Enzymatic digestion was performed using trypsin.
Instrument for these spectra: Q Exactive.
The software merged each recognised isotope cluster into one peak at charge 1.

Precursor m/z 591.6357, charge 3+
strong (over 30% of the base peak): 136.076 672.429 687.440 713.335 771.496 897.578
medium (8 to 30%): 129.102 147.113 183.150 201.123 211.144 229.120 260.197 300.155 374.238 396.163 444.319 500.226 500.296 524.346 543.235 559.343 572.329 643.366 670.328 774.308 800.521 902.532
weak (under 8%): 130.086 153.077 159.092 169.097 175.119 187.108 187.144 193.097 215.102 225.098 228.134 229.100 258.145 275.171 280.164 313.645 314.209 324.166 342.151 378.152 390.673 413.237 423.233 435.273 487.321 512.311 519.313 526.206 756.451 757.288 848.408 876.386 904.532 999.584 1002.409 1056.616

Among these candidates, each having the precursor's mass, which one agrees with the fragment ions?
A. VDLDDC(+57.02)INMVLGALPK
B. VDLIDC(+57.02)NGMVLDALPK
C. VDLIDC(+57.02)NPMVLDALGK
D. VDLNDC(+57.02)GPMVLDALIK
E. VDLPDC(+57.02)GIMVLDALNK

Option D. The number of matched b and y ions is 2 for A, 2 for B, 2 for C, 14 for D and 3 for E.

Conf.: 0.99
Peak annotations: 129.102 [y1-H2O], 130.086 [y1-NH3], 147.113 [y1], 187.108 [a2], 187.144 [y3++], 215.102 [b2], 260.197 [y2], 300.155 [int. LDA], 413.237 [int. LDAL], 444.319 [y4], 500.296 [y9++], 559.343 [y5], 672.429 [y6], 757.288 [b7-NH3], 771.496 [y7], 774.308 [b7], 902.532 [y8], 999.584 [y9], 1002.409 [b9], 1056.616 [y10]